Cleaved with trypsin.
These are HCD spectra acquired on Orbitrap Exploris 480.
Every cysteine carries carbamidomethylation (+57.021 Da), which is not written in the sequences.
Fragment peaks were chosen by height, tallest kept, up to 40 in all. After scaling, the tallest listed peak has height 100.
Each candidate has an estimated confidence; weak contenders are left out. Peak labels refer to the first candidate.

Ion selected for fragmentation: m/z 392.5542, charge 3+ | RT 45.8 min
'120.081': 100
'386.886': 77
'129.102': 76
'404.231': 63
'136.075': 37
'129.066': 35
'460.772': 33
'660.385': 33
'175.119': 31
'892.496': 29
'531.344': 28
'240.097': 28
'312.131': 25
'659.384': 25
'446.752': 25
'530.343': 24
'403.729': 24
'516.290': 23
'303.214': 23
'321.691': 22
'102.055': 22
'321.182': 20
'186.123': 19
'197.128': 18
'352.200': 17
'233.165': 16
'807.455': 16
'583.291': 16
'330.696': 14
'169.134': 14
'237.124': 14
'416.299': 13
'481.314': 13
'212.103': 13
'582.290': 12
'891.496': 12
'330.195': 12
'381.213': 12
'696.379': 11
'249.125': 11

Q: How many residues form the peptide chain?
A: Its length is 9 residues.

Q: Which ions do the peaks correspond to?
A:
175.119,y1 +R
303.214,y2 +K
416.299,y3 +I
530.343,y4 +N
659.384,y5 +E
330.195,y5(2+)
403.729,y6(2+) +F
240.097,b2-17
352.200,b3-18
102.055,immonium E
120.081,immonium F

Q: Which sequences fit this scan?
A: QQLFENIKR - confident

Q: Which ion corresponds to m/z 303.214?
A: The ion y2 accounts for m/z 303.214: the last 2 residues (KR), charge 1+.

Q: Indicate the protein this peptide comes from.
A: Orotidine 5'-phosphate decarboxylase (pyrF, Q8A012, Bacteroides thetaiotaomicron), residues 4 to 12; number of other genes with the same peptide: 3.

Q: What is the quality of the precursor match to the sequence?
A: Calculated m/z 392.5559 implies an error of -4.3 ppm.

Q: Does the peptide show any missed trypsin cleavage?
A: 1 missed, following K8.